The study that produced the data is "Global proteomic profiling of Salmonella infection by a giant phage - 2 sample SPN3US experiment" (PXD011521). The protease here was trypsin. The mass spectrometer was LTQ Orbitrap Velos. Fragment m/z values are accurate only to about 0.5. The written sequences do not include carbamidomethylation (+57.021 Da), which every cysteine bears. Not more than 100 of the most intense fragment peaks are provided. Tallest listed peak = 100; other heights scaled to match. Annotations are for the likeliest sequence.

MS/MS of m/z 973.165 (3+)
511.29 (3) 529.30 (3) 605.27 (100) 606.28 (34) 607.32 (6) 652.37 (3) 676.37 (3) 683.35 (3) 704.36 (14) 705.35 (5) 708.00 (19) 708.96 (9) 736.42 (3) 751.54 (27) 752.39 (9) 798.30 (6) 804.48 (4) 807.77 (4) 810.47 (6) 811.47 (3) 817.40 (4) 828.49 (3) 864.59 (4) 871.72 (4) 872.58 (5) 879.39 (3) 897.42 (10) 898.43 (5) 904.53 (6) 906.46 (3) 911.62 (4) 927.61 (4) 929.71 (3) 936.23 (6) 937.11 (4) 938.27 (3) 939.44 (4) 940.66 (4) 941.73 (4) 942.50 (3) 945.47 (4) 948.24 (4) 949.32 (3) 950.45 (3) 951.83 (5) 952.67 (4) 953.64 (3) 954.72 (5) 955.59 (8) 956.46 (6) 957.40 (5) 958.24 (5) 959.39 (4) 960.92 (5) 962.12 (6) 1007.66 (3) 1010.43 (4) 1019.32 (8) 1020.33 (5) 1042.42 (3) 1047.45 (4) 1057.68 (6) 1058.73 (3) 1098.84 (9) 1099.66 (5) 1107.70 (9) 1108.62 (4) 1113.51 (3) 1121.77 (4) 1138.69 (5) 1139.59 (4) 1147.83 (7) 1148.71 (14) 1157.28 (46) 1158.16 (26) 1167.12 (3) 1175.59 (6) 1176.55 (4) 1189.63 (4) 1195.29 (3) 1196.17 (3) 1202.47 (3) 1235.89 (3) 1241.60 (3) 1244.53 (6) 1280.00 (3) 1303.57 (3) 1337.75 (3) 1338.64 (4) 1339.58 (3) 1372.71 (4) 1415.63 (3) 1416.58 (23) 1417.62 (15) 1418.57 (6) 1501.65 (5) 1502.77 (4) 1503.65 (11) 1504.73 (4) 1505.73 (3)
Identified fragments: b5 = 529.30; y4 = 605.27; y4 13C = 606.28; b6 = 676.37; y5 = 704.36; y5 13C = 705.35; y12 2+ = 708.00; y13 2+ = 751.54; y6 = 817.40; y7 = 904.53; y8 = 1019.32; y8 13C = 1020.33; b10 = 1047.45; b21-H2O 2+ = 1098.84; b21 2+ = 1107.70; b22 2+ = 1157.28; b11 = 1175.59; b11 13C = 1176.55; y10 = 1189.63; b12 = 1303.57; b13 = 1416.58; b13 13C = 1417.62; y13 = 1501.65; y13 13C = 1502.77; b14 = 1503.65; b14 13C = 1504.73
Likeliest peptide: SQLEAFQTAAQQISPQGLDSLVPFWR [confident]
Mods: none
Calculated mass: 2916.4770 Da
Bonds covered: 13 of 25
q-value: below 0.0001
Observed mass: 2916.473 Da
Order taken from the database: S1-A5, Q7-A10, P15-Q16, G17-L18, P23-R26